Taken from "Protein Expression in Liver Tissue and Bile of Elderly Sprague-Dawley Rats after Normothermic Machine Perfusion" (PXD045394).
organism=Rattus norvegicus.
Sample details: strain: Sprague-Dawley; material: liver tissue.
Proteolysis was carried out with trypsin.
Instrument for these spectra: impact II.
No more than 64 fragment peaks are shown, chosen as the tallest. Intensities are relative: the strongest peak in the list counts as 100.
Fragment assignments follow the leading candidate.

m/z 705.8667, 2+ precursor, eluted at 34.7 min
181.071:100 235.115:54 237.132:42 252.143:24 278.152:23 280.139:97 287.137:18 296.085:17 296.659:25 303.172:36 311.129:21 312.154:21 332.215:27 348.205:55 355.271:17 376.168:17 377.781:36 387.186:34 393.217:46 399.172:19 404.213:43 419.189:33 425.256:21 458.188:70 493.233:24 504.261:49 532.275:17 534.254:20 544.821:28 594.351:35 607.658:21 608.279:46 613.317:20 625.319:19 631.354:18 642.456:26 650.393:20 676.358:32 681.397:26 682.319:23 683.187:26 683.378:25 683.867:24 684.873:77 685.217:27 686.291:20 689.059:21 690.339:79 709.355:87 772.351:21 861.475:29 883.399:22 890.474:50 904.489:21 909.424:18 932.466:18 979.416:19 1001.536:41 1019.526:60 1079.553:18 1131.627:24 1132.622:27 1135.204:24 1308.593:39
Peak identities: 404.21 = y3 +QEK, 532.28 = y4 +Q, 690.34 = y6 +SA, 890.47 = y8 +SI, 181.07 = b1 +[+43.0058]-H, 280.14 = b2 +V, 393.22 = b3 +I, 504.26 = b9^2, 387.19 = y3-NH3, 861.48 = b8-H2O, 252.14 = a2
Proposed sequence: [+43.0058]-HVIQSISAQQEK
Reliability: moderate
Alternatives: nothing close
Measured neutral mass: 1409.719 Da